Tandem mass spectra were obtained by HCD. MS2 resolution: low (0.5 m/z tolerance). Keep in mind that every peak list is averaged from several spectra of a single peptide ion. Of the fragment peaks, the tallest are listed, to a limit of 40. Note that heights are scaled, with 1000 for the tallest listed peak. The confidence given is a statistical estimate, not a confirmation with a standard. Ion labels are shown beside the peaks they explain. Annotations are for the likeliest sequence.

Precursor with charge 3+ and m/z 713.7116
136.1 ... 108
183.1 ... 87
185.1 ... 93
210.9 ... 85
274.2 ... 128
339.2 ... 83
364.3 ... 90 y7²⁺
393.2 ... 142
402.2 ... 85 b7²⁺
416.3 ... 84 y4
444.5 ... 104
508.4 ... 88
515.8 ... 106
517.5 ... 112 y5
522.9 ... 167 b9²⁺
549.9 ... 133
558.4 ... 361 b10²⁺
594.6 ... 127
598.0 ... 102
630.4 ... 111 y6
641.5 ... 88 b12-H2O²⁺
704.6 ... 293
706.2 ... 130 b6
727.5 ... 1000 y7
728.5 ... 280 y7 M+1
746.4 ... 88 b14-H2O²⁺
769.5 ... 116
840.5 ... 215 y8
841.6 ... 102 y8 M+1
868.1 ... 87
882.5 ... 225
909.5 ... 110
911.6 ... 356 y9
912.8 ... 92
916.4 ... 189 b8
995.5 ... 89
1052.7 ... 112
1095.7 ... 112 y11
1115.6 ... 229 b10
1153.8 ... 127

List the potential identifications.
GFHNC(+45.99)TPIQALALPLTLAGR (prob. 0.99)

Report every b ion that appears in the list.
b6, b7, b8, b9 and b10.

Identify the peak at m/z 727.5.
m/z 727.5 is assigned as y7, that is, the last 7 residues (PLTLAGR), charge 1+.